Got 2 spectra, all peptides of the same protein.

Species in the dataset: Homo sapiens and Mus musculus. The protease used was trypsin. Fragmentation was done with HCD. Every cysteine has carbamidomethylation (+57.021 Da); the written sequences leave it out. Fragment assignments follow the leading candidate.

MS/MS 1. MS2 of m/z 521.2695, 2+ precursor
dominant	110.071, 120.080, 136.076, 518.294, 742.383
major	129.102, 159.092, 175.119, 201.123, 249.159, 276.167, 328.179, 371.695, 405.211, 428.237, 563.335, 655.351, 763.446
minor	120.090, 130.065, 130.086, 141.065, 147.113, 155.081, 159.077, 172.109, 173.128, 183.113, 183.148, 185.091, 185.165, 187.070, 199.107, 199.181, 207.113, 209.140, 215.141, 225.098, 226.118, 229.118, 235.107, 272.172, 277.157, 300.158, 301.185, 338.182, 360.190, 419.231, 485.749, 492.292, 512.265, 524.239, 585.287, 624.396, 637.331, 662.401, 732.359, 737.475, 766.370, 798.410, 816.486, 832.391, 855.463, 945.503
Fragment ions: 742.383 y6+, 110.071 immonium H, 518.294 y4+, 655.351 y5+, 328.179 y5++, 276.167 y2+, 371.695 y6++, 201.123 internal LS, 175.119 y1+, 428.237 y7++, 405.211 y3+, 855.463 y7+, 187.070 b2+, 485.749 y8++, 173.128 internal LS-CO, 229.118 internal DL, 183.113 internal LS-H2O, 225.098 internal SH, 524.239 b5+, 159.077 a2+, 637.331 b6+, 512.265 parent-H2O++, 419.231 y7-H2O++, 338.182 internal LSH, 766.370 b7+, 300.158 b3+
Proposed peptide: ADLSHIETR
Conf.: very strong
Lower-ranked matches: -

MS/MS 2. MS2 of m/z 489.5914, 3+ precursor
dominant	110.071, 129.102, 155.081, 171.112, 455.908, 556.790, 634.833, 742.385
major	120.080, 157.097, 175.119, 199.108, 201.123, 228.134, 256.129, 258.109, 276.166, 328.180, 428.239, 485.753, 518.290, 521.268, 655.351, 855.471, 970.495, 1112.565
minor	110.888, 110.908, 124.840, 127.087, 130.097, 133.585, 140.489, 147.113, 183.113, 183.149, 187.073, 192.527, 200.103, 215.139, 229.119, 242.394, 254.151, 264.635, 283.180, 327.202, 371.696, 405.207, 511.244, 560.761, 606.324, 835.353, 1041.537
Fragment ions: 556.790 y10++, 455.908 y13+++, 742.385 y6+, 634.833 y12++, 171.112 a2+, 155.081 internal PG, 110.071 immonium H, 129.102 internal GV-CO, 518.290 y4+, 521.268 y9++, 276.166 y2+, 175.119 y1+, 970.495 y8+, 328.180 y5++, 428.239 y7++, 655.351 y5+, 256.129 b3+, 199.108 b2+, 855.471 y7+, 258.109 internal AAD, 485.753 y8++, 157.097 internal GV, 1112.565 y10+, 228.134 a3+, 201.123 internal LS, 1041.537 y9+, 254.151 internal PGV, 606.324 y11++, 405.207 y3+, 371.696 y6++, 229.119 internal DL, 127.087 internal PG-CO, 187.073 internal AD, 183.113 internal LS-H2O
Proposed peptide: TPGVAADLSHIETR
Conf.: very strong
Lower-ranked matches: -

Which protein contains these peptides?
Malate dehydrogenase, mitochondrial (Mdh2, P08249, Mus musculus).

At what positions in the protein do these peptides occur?
TPGVAADLSHIETR (61-74), ADLSHIETR (66-74).

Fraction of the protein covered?
14 of 338 amino acid residues (4%).